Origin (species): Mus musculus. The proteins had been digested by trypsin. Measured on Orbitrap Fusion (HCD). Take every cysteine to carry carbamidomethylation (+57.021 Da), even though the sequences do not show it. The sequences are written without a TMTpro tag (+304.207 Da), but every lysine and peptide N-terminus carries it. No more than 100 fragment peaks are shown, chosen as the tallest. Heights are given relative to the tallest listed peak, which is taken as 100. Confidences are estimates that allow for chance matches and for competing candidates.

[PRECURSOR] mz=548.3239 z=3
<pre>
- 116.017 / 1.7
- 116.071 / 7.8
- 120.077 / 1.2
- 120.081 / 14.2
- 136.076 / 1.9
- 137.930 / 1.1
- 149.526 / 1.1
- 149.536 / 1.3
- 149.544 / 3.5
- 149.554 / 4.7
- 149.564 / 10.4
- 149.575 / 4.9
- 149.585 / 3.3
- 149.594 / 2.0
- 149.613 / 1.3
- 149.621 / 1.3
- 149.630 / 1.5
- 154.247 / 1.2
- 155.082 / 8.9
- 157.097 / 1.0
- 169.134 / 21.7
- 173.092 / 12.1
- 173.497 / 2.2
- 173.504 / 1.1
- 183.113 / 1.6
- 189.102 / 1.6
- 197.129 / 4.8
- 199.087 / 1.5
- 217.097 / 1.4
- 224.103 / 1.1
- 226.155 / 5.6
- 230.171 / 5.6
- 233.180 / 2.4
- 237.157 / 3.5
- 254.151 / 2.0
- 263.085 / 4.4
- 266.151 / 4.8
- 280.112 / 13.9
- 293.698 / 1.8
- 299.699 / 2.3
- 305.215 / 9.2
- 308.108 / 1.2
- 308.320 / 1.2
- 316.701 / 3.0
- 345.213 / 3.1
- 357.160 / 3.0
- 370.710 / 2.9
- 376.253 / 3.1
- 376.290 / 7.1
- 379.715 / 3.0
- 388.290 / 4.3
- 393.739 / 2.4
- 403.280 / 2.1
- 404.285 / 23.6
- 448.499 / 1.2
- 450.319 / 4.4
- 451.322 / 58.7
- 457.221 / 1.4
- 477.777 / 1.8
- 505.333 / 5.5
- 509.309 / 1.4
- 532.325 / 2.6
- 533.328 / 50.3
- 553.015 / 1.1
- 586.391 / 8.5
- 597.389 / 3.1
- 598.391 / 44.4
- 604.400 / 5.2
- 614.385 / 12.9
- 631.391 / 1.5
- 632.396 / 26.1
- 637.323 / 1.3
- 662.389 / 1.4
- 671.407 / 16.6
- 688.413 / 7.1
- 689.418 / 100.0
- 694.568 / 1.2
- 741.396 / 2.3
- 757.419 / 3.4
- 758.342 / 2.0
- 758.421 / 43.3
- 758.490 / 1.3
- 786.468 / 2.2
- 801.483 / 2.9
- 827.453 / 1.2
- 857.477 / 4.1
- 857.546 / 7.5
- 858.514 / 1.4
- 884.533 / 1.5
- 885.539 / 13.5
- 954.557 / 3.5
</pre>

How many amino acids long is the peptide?
Length: 9 residues.

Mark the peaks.
y1 = 451.322 | y2 = 598.391 | y2(2+) = 299.699 | y3 = 758.421 | y3(2+) = 379.715 | y5(2+) = 477.777 | b1 = 404.285 | b2 = 533.328 | b3 = 632.396 | b4 = 689.418 | b5 = 786.468 | b6 = 885.539 | y3-NH3 = 741.396 | b3-H2O = 614.385 | b4-H2O = 671.407 | a1 = 376.290 | a2 = 505.333 | a3 = 604.400 | a6 = 857.546 | int. GP = 155.082 | int. VG = 157.097 | int. PV-CO = 169.134 | int. PV = 197.129 | int. VGP = 254.151 | int. CF-CO = 280.112 | int. CF = 308.108 | int. PVC = 357.160 | Imm-F = 120.081 | intact tag = 305.215

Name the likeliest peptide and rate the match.
VEVGPVCFK
Chance of being right: 99%

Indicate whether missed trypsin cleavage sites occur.
Missed cleavages: none.

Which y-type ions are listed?
y1, y2, y3 and y5.